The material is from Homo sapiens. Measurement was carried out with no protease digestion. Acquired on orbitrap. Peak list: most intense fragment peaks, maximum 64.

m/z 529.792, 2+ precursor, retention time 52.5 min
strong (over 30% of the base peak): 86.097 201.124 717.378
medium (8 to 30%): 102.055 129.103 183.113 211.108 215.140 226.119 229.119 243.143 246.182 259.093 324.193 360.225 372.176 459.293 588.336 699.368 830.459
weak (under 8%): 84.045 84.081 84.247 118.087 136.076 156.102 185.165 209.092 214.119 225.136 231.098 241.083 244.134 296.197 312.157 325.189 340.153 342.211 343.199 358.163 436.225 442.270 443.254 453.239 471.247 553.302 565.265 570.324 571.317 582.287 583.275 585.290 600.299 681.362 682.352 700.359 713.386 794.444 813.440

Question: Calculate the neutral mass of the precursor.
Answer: Applying (m/z − 1.00728) × 2 yields 1057.569 Da.

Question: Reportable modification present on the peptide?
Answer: Modifications to report: none.

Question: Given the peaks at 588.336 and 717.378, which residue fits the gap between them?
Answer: Spacing 129.042 -> glutamate (E), residue mass 129.043.

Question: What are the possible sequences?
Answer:
1) EVIEEVNKV, confident

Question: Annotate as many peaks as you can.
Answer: E-H2O immonium (84.045), K-NH3 immonium (84.081), L/I immonium (86.097), a1 (102.055), y1 (118.087), a2 (201.124), b2-H2O (211.108), internal VN (214.119), b2 (229.119), internal EE-CO (231.098), internal EE-H2O (241.083), y2 (246.182), internal EE (259.093), b3-H2O (324.193), internal EEV-H2O (340.153), y3-NH3 (343.199), internal EEV (358.163), y3 (360.225), internal IEE (372.176), y4-NH3 (442.270), a4 (443.254), b4-H2O (453.239), y4 (459.293), b4 (471.247), y5-H2O (570.324), y5 (588.336), y6-NH3 (700.359), y6 (717.378), y7-NH3 (813.440), y7 (830.459)